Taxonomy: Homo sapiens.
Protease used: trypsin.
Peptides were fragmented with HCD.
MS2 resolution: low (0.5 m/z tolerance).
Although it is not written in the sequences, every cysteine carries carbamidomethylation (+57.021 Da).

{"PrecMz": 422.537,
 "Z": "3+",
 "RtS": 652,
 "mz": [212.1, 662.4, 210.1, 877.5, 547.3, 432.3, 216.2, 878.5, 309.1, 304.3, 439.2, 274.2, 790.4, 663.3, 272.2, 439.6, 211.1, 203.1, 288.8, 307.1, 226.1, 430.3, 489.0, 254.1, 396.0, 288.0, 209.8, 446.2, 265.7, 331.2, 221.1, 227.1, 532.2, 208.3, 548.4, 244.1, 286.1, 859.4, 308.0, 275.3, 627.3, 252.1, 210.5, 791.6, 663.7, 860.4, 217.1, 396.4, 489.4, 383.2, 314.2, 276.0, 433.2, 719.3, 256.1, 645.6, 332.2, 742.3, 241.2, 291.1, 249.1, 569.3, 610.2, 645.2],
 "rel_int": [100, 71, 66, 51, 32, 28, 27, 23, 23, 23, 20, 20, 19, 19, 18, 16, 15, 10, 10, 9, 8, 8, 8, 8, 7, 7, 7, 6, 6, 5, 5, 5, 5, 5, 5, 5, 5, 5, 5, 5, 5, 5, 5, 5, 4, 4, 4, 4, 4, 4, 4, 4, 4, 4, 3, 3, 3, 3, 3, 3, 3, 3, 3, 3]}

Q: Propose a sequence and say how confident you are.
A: DSSVSKDDKER [near certain]

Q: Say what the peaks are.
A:
b2	203.1
b3-H2O	272.2
y4^2+	274.2
y2	304.3
y3	432.3
y3 M+1	433.2
y7^2+	439.2
y4	547.3
y4 M+1	548.4
y5	662.4
y5 M+1	663.3
b7	719.3
y6	790.4
y6 M+1	791.6
y7	877.5
y7 M+1	878.5